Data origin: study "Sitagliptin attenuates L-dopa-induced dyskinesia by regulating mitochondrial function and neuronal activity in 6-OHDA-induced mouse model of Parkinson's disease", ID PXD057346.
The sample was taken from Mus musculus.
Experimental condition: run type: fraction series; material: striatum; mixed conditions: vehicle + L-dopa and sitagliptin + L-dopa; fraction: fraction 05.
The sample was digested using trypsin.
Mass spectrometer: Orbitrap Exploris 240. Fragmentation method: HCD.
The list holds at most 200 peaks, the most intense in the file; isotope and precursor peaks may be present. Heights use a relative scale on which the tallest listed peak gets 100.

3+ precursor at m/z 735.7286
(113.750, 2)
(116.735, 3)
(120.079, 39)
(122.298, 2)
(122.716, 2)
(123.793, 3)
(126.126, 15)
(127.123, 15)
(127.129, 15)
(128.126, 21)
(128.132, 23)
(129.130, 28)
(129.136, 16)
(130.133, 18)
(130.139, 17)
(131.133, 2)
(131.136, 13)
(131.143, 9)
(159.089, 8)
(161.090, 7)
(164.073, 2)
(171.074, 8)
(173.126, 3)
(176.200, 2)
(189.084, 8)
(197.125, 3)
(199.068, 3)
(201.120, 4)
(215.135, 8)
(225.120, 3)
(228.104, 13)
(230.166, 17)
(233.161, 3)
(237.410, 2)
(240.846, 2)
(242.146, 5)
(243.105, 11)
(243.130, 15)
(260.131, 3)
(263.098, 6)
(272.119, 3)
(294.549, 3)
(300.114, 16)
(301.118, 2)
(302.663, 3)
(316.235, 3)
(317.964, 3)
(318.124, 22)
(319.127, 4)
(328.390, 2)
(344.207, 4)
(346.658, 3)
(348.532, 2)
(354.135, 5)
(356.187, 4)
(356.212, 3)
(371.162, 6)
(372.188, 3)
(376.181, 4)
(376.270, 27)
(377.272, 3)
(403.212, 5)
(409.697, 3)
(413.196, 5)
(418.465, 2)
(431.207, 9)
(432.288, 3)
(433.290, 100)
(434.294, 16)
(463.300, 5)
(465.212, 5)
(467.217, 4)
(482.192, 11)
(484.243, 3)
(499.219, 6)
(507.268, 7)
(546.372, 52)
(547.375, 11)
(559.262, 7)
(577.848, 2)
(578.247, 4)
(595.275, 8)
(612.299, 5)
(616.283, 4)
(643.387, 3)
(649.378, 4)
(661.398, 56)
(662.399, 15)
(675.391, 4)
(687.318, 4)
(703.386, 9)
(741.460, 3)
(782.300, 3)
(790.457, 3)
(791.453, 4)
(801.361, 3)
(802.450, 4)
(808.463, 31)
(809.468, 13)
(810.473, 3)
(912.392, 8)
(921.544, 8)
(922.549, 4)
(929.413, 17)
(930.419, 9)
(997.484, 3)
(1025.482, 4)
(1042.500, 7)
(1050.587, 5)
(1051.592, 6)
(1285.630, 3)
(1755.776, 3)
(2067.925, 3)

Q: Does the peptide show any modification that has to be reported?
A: Yes, the peptide bears a TMT 6/10/11-plex tag on K18.

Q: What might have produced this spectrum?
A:
1) TSEIQGANQLLELFDLGK(tmt), probability 0.99

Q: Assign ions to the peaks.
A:
m/z 433.290: y2
m/z 661.398: y4
m/z 546.372: y3
m/z 120.079: F immonium
m/z 808.463: y5
m/z 129.130: reporter ion
m/z 376.270: y1
m/z 128.132: reporter ion
m/z 318.124: b3
m/z 128.126: reporter ion
m/z 130.133: reporter ion
m/z 929.413: b9
m/z 130.139: reporter ion
m/z 230.166: whole tag
m/z 434.294: y2 iso1
m/z 129.136: reporter ion
m/z 300.114: b3-H2O
m/z 126.126: reporter ion
m/z 662.399: y4 iso1
m/z 243.130: internal EI
m/z 127.129: reporter ion
m/z 127.123: reporter ion
m/z 809.468: y5 iso1
m/z 131.136: reporter ion
m/z 243.105: internal NQ
m/z 547.375: y3 iso1
m/z 431.207: b4
m/z 930.419: b9 iso1
m/z 131.143: reporter ion
m/z 171.074: b2-H2O
m/z 189.084: b2
m/z 912.392: b9-NH3
m/z 215.135: internal EI-CO
m/z 921.544: y6
m/z 1042.500: b10
m/z 161.090: a2
m/z 559.262: b5
m/z 371.162: internal QGAN
m/z 263.098: internal FD
m/z 1051.592: y7 iso1
m/z 413.196: b4-H2O
m/z 1050.587: y7
m/z 242.146: internal IQ
m/z 403.212: a4
m/z 356.187: internal NQL
m/z 376.181: internal LFD
m/z 1025.482: b10-NH3
m/z 687.318: b7
m/z 616.283: b6
m/z 922.549: y6 iso1
m/z 319.127: b3 iso1
m/z 377.272: y1 iso1
m/z 356.212: internal LLE
m/z 225.120: internal EI-H2O
m/z 790.457: y5-H2O
m/z 643.387: y4-H2O
m/z 810.473: y5 iso2
m/z 801.361: b8
m/z 301.118: b3-H2O iso1
m/z 131.133: reporter ion

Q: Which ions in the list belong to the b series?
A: b2, b3, b4, b5, b6, b7, b8, b9 and b10.

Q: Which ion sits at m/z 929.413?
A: m/z 929.413 is identified as b9, representing the first 9 residues (TSEIQGANQ), charge 1+.

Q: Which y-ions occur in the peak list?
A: y1, y2, y3, y4, y5, y6 and y7.